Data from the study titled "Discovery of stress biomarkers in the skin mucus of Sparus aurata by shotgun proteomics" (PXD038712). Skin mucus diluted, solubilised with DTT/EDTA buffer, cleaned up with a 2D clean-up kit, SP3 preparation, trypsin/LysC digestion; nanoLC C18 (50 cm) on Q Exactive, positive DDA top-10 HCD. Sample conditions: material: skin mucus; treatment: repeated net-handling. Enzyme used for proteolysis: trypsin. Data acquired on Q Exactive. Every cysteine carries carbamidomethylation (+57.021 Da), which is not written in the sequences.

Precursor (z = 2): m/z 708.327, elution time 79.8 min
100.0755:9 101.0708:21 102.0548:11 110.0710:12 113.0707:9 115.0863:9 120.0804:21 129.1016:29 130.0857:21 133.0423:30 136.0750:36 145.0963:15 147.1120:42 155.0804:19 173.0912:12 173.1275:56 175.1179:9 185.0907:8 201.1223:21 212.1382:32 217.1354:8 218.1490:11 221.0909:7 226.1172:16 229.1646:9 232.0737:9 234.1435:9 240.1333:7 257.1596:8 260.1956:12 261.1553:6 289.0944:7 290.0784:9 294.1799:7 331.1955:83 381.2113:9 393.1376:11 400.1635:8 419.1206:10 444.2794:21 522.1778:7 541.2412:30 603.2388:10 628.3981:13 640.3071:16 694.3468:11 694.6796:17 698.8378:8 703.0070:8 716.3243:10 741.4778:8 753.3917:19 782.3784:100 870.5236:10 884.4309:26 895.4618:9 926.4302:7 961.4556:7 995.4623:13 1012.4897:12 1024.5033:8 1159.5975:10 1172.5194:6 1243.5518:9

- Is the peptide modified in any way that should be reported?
  No, nothing to report.

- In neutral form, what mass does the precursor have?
  1414.639 Da. Working: subtract the proton mass 1.00728 from the m/z, then multiply by 2.

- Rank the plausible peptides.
  ATACQMLVCYAK 0.99

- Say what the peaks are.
  - 101.07: immonium Q
- 129.10: y1-18
- 130.09: y1-17
- 133.04: immonium C(cam)
- 136.08: immonium Y
- 145.10: a2
- 147.11: y1
- 155.08: b2-18
- 173.09: b2
- 201.12: y2-17
- 218.15: y2
- 226.12: b3-18
- 381.21: y3
- 541.24: y4
- 640.31: y5
- 753.39: y6
- 884.43: y7
- 995.46: y8-17
- 1012.49: y8
- 1172.52: y9
- 1243.55: y10
Probable second peptide in the scan: YGGDEIPYSPYR [z=2] - y1 175.12, b2 221.09, b4 393.14, b5 522.18, y6 782.38, y7 895.46, y8 1024.50